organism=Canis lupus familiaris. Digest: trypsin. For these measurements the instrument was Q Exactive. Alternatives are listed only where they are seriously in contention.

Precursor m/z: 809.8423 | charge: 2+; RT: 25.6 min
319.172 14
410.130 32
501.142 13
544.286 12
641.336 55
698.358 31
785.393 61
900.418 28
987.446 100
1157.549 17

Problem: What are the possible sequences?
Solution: EGDC(cam)GLSDSGPPGASGR
P(correct): 99%

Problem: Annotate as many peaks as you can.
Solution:
y3 319.172
b5-H2O 501.142
y6 544.286
y7 641.336
y8 698.358
y9 785.393
y10 900.418
y11 987.446
y13 1157.549

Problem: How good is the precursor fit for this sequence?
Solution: The theoretical m/z is 809.8417, which gives an error of +0.7 ppm.

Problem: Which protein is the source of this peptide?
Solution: Carboxypeptidase D (CPD, A0A8I3NHY5), residues 192 to 208 (other genes whose proteins hold it: 2).